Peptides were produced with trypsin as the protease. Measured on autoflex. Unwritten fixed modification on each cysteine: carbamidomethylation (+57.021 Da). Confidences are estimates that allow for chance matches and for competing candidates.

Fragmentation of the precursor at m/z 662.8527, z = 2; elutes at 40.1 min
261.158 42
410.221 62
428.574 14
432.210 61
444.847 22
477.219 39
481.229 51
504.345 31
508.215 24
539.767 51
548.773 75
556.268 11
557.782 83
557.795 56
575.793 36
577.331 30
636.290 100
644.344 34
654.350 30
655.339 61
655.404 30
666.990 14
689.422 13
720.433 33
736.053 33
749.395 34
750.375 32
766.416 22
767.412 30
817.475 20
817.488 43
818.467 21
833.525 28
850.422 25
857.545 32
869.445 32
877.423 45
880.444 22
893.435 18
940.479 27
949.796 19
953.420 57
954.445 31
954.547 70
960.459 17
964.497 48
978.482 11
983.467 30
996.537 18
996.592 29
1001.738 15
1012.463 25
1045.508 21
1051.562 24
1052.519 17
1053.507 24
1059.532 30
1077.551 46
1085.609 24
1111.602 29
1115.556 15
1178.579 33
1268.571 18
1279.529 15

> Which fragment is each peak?
y6	689.422
y7 +Q	817.475
y8 +H	954.547
y9²⁺ +C	557.782
b5	636.290
b7 +LQ	877.423
b8 +T	978.482
b9 +V	1077.551
b10 +T	1178.579
y9-H2O²⁺	548.773
b8-H2O	960.459
b8-NH3²⁺	481.229
b9-H2O	1059.532
precursor-NH3²⁺	654.350

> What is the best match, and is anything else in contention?
PLCHQLQTVTK [99%]

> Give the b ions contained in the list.
b5, b7, b8, b9 and b10.

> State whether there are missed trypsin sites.
Zero missed sites.